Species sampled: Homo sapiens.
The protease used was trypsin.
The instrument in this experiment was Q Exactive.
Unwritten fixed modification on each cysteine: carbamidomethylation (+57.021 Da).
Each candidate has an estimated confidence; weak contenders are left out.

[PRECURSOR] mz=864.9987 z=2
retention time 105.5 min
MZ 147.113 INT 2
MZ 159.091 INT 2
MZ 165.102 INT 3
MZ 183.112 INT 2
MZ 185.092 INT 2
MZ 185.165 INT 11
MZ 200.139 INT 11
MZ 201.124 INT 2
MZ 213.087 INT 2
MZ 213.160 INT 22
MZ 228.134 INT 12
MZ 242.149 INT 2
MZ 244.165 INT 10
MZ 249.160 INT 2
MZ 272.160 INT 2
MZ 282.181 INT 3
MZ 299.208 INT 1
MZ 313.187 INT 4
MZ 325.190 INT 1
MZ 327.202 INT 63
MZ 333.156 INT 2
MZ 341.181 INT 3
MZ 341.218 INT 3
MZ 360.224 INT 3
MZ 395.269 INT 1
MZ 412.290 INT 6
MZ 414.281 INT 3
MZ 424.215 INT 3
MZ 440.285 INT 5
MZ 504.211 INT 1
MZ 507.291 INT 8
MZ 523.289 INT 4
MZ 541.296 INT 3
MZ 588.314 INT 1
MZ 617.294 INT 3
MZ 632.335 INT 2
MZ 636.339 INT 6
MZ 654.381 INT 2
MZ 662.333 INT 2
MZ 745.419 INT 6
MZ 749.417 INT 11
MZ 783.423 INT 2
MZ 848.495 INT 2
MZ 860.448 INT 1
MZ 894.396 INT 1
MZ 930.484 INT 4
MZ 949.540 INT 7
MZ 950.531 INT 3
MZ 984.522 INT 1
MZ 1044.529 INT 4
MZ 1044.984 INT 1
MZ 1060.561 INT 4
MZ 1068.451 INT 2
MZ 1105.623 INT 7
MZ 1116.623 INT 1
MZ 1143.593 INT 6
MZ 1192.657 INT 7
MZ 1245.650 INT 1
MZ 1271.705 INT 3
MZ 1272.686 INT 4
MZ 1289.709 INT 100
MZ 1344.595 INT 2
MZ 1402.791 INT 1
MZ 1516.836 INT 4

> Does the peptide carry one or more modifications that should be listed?
Negative.

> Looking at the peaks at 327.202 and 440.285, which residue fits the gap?
Gap of 113.083 observed, consistent with residue mass 113.084 for leucine or isoleucine (L/I).

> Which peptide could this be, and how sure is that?
  VLNLPSGVTVLEFNVK (confident)

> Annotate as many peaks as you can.
| m/z | ion |
|---|---|
| 1289.709 | y12 |
| 327.202 | b3 |
| 213.160 | b2 |
| 228.134 | int. LN |
| 200.139 | int. LN-CO |
| 185.165 | a2 |
| 749.417 | y6 |
| 507.291 | y4 |
| 949.540 | y8 |
| 1192.657 | y11 |
| 1105.623 | y10 |
| 636.339 | y5 |
| 412.290 | a4 |
| 440.285 | b4 |
| 1516.836 | y14 |
| 1272.686 | y12-NH3 |
| 341.181 | int. PSGV |
| 360.224 | y3 |
| 1271.705 | y12-H2O |
| 541.296 | int. PSGVTV |
| 341.218 | int. LNL |
| 147.113 | y1 |
| 183.112 | int. VT-H2O |
| 201.124 | int. VT |
| 185.092 | int. PS |
| 1402.791 | y13 |
| 299.208 | a3 |
| 588.314 | y11-NH3²⁺ |

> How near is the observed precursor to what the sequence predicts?
The expected m/z is 864.9984, making the error +0.4 ppm.